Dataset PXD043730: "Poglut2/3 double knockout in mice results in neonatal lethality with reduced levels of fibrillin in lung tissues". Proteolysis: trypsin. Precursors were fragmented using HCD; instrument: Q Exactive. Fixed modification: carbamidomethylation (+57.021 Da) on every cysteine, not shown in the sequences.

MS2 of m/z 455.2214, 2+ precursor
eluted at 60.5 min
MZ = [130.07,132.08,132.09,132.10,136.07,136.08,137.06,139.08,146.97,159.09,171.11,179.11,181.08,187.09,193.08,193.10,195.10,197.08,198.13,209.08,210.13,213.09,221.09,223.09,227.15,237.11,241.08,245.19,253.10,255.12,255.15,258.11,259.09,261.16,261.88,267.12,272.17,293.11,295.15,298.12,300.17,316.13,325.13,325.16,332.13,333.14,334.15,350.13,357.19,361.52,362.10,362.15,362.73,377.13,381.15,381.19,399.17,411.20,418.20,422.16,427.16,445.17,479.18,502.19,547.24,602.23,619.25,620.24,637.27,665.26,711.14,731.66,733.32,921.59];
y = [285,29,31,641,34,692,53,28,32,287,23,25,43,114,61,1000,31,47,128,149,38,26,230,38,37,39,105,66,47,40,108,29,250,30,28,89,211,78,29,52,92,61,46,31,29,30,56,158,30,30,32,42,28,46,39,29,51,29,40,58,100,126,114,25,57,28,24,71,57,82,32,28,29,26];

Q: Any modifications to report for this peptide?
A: No, there is none to report.

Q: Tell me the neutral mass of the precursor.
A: 908.428 Da [(m/z − 1.00728) × 2].

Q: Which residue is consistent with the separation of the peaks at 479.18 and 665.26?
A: For a gap of 186.08, the match is tryptophan (W), with residue mass 186.08.

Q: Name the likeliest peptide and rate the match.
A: GYEEWLL
Estimated confidence: 90%

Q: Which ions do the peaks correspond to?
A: 132.10: y(1); 245.19: y(2); 221.09: b(2); 350.13: b(3); 479.18: b(4); 665.26: b(5); 332.13: b(3)-H2O; 193.10: a(2); 637.27: a(5); 241.08: internal EE-H2O; 259.09: internal EE; 272.17: internal WL-CO; 293.11: internal YE; 298.12: internal EW-H2O; 300.17: internal WL; 316.13: internal EW; 422.16: internal YEE; 427.16: internal EEW-H2O; 445.17: internal EEW; 136.08: imm. Y; 159.09: imm. W

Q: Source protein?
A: Alpha-actinin-1 (Actn1, Q7TPR4), residues 377 to 383; the same sequence is also encoded elsewhere (other genes: 2).

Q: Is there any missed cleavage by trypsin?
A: No missed cleavages.

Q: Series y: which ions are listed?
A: y1 and y2.